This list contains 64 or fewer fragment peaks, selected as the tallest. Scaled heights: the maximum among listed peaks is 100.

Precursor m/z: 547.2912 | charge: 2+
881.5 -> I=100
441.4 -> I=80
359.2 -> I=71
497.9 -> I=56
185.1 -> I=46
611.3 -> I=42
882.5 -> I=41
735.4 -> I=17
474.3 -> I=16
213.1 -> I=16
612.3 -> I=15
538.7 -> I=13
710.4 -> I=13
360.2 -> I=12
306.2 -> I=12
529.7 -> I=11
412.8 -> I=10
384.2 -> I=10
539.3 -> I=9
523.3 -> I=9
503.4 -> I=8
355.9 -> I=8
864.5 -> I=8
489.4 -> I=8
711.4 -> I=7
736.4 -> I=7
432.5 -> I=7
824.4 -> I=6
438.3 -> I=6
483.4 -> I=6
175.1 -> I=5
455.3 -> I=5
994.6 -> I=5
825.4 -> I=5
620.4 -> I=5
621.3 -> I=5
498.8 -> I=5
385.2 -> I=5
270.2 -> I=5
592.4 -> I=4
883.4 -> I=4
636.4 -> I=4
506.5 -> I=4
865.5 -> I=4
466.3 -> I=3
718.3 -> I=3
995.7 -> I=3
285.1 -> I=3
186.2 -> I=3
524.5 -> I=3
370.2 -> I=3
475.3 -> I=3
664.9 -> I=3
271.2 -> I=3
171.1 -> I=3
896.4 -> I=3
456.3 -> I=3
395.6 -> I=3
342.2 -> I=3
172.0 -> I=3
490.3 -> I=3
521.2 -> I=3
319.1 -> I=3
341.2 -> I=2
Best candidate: VIGNVHDPSR, 0.99
Modifications: none; Elemental formula: C46H76N16O15; Share of listed intensity explained: 82%; Backbone bonds with an ion: 8 of 9; Precursor neutral mass: 1092.568 Da; Residues whose order the peaks leave open: P8-S9
Peak annotations: 175.1 [y1]; 359.2 [y3]; 474.3 [y4]; 611.3 [y5]; 306.2 [y5^2]; 710.4 [y6]; 355.9 [y6^2]; 824.4 [y7]; 412.8 [y7^2]; 881.5 [y8]; 441.4 [y8^2]; 994.6 [y9]; 497.9 [y9^2]; 213.1 [b2]; 270.2 [b3]; 384.2 [b4]; 483.4 [b5]; 620.4 [b6]; 735.4 [b7]; 341.2 [y3-H2O]; 342.2 [y3-NH3]; 864.5 [y8-NH3]; 466.3 [b5-NH3]; 718.3 [b7-NH3]; 185.1 [a2]; 455.3 [a5]; 592.4 [a6]; 360.2 [y3 isotope]; 475.3 [y4 isotope]; 612.3 [y5 isotope]; 711.4 [y6 isotope]; 736.4 [b7 isotope]; 865.5 [y8-NH3 isotope]; 882.5 [y8 isotope]; 995.7 [y9 isotope]

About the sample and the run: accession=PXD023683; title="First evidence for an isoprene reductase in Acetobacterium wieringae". Sample conditions: organism: enrichment culture (Acetobacterium wieringae and Comamonas sp.); material: cells; medium: H2/bicarbonate minimal medium; treatment: isoprene; time: 10 days. Peptides were generated by digestion with trypsin. Spectra were recorded on Orbitrap Fusion Lumos using HCD fragmentation. Fragments were measured at unit resolution, so match them within 0.5 m/z.